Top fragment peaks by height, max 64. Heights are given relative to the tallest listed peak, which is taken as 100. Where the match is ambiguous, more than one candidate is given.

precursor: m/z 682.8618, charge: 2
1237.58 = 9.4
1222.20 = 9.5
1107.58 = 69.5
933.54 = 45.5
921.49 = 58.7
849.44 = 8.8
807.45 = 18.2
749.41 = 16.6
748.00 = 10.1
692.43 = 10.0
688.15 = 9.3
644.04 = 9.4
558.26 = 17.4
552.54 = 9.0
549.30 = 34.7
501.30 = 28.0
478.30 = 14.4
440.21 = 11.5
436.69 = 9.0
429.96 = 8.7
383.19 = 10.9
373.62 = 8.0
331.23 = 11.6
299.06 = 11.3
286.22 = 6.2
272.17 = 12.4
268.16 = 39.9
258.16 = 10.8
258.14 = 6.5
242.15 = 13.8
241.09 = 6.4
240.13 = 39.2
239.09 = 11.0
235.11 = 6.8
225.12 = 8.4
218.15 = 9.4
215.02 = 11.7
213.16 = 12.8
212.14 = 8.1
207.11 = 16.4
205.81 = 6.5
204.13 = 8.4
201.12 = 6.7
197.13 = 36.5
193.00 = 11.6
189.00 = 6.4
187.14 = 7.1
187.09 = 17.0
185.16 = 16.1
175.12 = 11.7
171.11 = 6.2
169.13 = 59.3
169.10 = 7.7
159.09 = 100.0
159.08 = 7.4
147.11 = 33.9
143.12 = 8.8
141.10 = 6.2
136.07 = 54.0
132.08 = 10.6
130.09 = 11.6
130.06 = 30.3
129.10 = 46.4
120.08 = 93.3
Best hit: ASVWNDTLFLAK
Confidence: very high
Other contenders: none in contention
Mods: none | Elemental formula: C64H97N15O18 | Monoisotopic mass: 1363.7136 Da | Error: -3.3 ppm | Cleavages seen: 9 of 11 | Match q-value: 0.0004 | Organism: Saccharomyces cerevisiae | Precursor neutral mass: 1363.709 Da
Ions assigned: 147.11: y1, 218.15: y2, 331.23: y3, 478.30: y4, 692.43: y6, 807.45: y7, 921.49: y8, 1107.58: y9, 159.08: b2, 258.14: b3, 558.26: b5, 129.10: y1-18, 130.09: y1-17, 201.12: y2-17, 240.13: b3-18, 120.08: F immonium, 159.09: W immonium

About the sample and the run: This one is from Saccharomyces cerevisiae. Experimental condition: strain: BY4742 derivative; material: purified oligosaccharyltransferase complex; genotype: OST3 complex only (ost6 deletion, OST3 overexpression, OST4-1D4 tag); extract: tryptic peptides, EndoH deglycosylated. Digest: trypsin. Which instrument and fragmentation? Q Exactive and HCD.